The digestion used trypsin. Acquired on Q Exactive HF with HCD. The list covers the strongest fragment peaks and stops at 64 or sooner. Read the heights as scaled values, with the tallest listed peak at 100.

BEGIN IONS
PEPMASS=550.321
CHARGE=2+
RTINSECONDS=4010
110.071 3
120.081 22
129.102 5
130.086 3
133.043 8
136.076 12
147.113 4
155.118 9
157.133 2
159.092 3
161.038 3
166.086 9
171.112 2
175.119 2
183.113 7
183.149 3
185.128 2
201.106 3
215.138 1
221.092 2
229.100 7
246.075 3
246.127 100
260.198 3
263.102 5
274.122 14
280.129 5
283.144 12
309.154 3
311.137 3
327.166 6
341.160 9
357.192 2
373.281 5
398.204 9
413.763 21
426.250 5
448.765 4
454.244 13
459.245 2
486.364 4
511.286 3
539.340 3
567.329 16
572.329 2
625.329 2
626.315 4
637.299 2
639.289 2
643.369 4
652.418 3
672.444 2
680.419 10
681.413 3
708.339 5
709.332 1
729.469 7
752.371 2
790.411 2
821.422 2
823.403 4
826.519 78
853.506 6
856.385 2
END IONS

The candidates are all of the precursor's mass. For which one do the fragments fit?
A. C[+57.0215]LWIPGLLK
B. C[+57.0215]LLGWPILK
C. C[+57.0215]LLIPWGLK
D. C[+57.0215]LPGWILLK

It is D, C[+57.0215]LPGWILLK. Matching b and y ions: 6 for A, 6 for B, 5 for C and 9 for D.

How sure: very strong
Fragment annotation: y1-H2O at 129.102, y1-NH3 at 130.086, a1 at 133.043, y1 at 147.113, imm W at 159.092, a2 at 246.127, y2 at 260.198, b2 at 274.122, int(PGW) at 341.160, int(GWI) at 357.192, y3 at 373.281, y7++ at 413.763, int(LPGW) at 454.244, y4 at 486.364, int(PGWIL) at 567.329, y5 at 672.444, y6 at 729.469, y7 at 826.519
Likely interfering peptide: ESGVFHLALSGGSTPLALFHR/4 at m/z 549.80, with y1 at 175.119, y3 at 459.245, y4 at 572.329, y5 at 643.369, y7 at 853.506